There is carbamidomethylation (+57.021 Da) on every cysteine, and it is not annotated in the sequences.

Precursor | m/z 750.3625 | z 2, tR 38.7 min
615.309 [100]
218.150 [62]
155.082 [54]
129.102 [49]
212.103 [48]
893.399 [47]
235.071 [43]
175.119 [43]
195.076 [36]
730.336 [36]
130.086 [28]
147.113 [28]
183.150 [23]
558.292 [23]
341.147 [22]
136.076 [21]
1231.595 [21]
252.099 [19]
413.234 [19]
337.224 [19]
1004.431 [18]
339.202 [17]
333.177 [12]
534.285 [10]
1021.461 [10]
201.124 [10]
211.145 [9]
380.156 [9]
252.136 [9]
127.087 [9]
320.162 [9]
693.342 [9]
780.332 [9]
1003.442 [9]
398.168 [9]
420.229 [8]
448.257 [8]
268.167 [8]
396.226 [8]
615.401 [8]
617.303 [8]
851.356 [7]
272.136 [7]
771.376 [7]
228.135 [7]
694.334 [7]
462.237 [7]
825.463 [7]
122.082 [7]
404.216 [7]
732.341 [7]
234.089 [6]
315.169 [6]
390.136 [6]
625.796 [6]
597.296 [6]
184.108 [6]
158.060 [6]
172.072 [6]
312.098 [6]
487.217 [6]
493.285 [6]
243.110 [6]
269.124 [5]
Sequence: NPGPLQYDGPGADAK
ID confidence: 99%
Modifications: none | Molecular formula: C65H98N18O23 | Calculated monoisotopic mass: 1498.7052 Da | Precursor mass error: +3.5 ppm | Share of listed intensity explained: 72% | Order taken from the database: P4-L5, P10-G11
Explained peaks: y1 = 147.113 | y2 = 218.150 | y3 = 333.177 | y4 = 404.216 | y6 = 558.292 | y7 = 615.309 | y8 = 730.336 | y9 = 893.399 | y10 = 1021.461 | y12 = 1231.595 | y14++ = 693.342 | b2 = 212.103 | b3 = 269.124 | y1-H2O = 129.102 | y1-NH3 = 130.086 | y2-NH3 = 201.124 | y3-H2O = 315.169 | y7-H2O = 597.296 | y10-H2O = 1003.442 | y10-NH3 = 1004.431 | b2-NH3 = 195.076 | b3-NH3 = 252.099 | b5-NH3 = 462.237 | a2 = 184.108 | internal-PG-CO = 127.087 | internal-PG = 155.082 | internal-PL-CO = 183.150 | internal-PL = 211.145 | internal-PGP = 252.136 | internal-GPL = 268.167 | internal-PLQ = 339.202 | internal-PGAD = 341.147 | internal-GPLQ = 396.226 | imm. Y = 136.076

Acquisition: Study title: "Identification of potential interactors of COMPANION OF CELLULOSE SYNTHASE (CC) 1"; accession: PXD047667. The sample under study is from Arabidopsis thaliana. Cleavage enzyme: trypsin. Fragmentation by HCD; spectra measured on Q Exactive HF.